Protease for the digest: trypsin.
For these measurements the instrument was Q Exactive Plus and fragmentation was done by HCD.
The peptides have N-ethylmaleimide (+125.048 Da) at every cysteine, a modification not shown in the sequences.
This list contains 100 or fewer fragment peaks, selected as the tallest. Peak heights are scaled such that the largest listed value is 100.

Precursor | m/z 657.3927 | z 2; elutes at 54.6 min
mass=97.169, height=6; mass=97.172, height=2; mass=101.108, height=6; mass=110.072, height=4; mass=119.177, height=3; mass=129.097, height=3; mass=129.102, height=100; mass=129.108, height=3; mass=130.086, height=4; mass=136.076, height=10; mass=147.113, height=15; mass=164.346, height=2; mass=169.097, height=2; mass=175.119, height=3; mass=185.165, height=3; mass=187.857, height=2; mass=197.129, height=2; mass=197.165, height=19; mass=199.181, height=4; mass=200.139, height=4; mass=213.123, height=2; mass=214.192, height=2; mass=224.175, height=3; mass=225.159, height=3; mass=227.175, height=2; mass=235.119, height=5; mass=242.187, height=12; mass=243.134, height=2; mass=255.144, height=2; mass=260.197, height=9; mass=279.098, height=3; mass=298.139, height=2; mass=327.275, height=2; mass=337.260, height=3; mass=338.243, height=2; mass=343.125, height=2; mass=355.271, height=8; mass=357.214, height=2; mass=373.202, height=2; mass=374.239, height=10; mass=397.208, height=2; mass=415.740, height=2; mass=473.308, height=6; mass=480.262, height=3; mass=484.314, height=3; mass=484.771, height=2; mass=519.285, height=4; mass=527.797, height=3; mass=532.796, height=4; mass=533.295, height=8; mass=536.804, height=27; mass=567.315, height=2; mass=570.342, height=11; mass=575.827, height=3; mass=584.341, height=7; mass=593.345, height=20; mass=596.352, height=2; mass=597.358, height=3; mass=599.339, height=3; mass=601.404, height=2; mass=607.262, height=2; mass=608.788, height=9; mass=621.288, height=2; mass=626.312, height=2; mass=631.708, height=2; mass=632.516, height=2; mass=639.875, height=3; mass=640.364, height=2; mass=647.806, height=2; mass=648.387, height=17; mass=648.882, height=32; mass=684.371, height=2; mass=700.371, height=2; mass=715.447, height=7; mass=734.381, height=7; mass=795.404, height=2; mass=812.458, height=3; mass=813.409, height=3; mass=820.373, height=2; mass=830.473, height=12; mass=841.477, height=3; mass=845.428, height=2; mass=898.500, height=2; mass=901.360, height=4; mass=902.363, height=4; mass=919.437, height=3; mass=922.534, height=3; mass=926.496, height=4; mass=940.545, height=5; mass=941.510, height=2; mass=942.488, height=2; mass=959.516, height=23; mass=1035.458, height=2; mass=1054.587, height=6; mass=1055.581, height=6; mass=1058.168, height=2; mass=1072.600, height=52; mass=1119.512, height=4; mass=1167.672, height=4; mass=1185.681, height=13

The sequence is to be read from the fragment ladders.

Precursor: m/z 657.3927; charge: 2+; neutral mass: 1312.771 Da.

The y ladder begins at 19.018 (water plus a proton) and is read from the C-terminus:
y1 147.113: +128.095 = K
y2 260.197: +113.084 = L/I
y3 374.239: +114.042 = N
y4 473.308: +99.069 = V
y5 601.404: +128.096 = K
y6 715.447: +114.043 = N
y7 830.473: +115.026 = D
y8 959.516: +129.043 = E
y9 1072.600: +113.084 = L/I
y10 1185.681: +113.081 = L/I
MH+ - last y ion: 128.10 = K

In the b series, reading runs from the N-terminus and begins at a proton (1.007):
b2 242.187: +241.180 = possibly K + L/I
b3 355.271: +113.084 = L/I
b4 484.314: +129.043 = E
b5 599.339: +115.025 = D
b7 841.477: +242.138 = possibly E + L/I, or K + N
b8 940.545: +99.068 = V
b9 1054.587: +114.042 = N
b10 1167.672: +113.085 = L/I
Last b ion to whole peptide (MH+, less water): 128.10 = K

KIIEDNKVNIK matches; calculated mass 1312.771 Da. The ladders do not distinguish L from I.

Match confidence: 0.99
Marked peaks: {"129.102": "y(1)-H2O+", "1072.600": "y(9)+", "648.882": "precursor-NH3++", "536.804": "y(9)++", "959.516": "y(8)+", "593.345": "y(10)++", "648.387": "precursor-H2O++", "147.113": "y(1)+", "1185.681": "y(10)+", "830.473": "y(7)+", "242.187": "b(2)+", "374.239": "y(3)+", "260.197": "y(2)+", "355.271": "b(3)+", "584.341": "b(10)++", "715.447": "y(6)+", "473.308": "y(4)+", "101.108": "a(1)+", "1055.581": "y(9)-NH3+", "1054.587": "b(9)+", "940.545": "b(8)+", "1167.672": "b(10)+", "199.181": "int(II-CO)", "130.086": "y(1)-NH3+", "519.285": "b(9)-NH3++", "337.260": "b(3)-H2O+", "575.827": "b(10)-NH3++", "841.477": "b(7)+", "812.458": "y(7)-H2O+", "224.175": "b(2)-H2O+", "225.159": "b(2)-NH3+", "480.262": "y(8)++", "599.339": "b(5)+", "922.534": "b(8)-H2O+", "484.314": "b(4)+", "527.797": "b(9)++", "338.243": "b(3)-NH3+", "227.175": "int(II)", "942.488": "y(8)-NH3+", "214.192": "a(2)+", "415.740": "y(7)++", "941.510": "y(8)-H2O+", "357.214": "y(3)-NH3+", "243.134": "int(IE)", "327.275": "a(3)+", "601.404": "y(5)+"}